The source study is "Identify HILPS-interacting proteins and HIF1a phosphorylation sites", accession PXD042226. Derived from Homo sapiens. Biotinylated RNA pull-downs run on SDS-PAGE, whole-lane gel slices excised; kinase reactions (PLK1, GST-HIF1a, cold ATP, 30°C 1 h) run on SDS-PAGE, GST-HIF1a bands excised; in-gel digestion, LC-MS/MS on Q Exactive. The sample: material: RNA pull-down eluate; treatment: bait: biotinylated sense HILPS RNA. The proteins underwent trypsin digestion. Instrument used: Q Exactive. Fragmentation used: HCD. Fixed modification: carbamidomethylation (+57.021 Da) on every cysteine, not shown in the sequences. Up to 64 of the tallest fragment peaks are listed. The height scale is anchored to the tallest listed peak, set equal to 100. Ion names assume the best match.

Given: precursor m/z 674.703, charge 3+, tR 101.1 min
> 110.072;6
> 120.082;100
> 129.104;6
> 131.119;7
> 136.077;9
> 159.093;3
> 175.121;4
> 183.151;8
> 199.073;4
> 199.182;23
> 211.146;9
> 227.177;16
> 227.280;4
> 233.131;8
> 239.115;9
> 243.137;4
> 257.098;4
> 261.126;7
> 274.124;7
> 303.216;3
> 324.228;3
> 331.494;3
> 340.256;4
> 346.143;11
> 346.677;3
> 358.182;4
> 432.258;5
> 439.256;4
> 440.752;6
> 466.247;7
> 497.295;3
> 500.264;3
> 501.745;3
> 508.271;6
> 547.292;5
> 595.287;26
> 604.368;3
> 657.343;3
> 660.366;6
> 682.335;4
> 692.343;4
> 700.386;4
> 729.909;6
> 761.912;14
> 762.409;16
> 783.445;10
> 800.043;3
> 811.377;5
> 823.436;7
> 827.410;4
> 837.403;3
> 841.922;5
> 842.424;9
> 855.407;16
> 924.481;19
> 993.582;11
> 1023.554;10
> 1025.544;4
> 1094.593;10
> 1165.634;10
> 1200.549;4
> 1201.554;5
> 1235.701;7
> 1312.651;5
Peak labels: 175.121: y1 +R; 303.216: y2 +K; 432.258: y3 +E; 547.292: y4 +D; 660.366: y5 +I; 823.436: y6 +Y; 924.481: y7 +T; 1023.554: y8 +V; 1094.593: y9 +A; 1165.634: y10 +A; 1312.651: y11 +M[Oxidation]; 761.912: y13^2+ +PL; 841.922: y14^2+ +C; 227.177: b2 +LI; 340.256: b3 +L; 729.909: y13-CH4SO^2+; 199.182: a2; 358.182: PLM[Oxidation] internal; 136.077: imm Y; 762.409: y13^2+ isotope; 842.424: y14^2+ isotope
Best match: LILCPLM[Oxidation]AAVTYIDEKR [firm]
Mods: oxidation on M7 | Molecular formula: C90H152N22O26S2 | Matched intensity: 35% | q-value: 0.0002 | From protein: Serine/threonine-protein kinase PLK1 (PLK1, P53350) | Taxon: Homo sapiens | Order not shown by the fragments: P5-L6